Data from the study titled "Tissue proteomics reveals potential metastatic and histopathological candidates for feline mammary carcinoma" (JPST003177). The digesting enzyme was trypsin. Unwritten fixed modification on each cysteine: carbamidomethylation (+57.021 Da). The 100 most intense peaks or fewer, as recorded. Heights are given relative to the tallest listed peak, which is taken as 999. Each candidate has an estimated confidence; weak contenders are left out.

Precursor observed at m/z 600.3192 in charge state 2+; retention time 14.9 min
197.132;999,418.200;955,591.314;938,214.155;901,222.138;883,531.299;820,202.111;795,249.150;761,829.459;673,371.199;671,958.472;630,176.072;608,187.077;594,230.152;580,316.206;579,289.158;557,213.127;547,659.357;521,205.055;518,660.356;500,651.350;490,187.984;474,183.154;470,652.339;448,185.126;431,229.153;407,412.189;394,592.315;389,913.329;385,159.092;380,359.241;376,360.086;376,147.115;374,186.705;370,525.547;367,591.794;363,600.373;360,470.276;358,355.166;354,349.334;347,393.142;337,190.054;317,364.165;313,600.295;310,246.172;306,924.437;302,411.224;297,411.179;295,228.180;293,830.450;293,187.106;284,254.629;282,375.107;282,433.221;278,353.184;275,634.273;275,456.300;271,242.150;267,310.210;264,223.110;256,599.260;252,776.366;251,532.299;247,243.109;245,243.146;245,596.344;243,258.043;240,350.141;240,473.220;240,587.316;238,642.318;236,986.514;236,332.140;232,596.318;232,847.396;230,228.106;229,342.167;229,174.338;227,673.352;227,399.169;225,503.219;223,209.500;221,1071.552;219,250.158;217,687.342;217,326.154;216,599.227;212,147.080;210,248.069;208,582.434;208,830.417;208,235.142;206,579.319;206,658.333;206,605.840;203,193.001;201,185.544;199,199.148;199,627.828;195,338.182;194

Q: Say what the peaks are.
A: 289.158 [y3 +GGR], 418.200 [y4 +E], 531.299 [y5 +L], 659.357 [y6 +Q], 829.459 [y8 +GL], 242.150 [b2 +QL], 371.199 [b3 +E], 642.318 [y6-NH3], 353.184 [b3-H2O], 411.179 [b4-NH3], 651.350 [b6-H2O], 652.339 [b6-NH3], 214.155 [a2], 591.314 [prec-H2O++], 532.299 [y5 isotope]

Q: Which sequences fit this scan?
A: QLEGLQLEGGR, 95%

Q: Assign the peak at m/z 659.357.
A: The ion at m/z 659.357 is y6, corresponding to the last 6 residues (QLEGGR), charge 1+.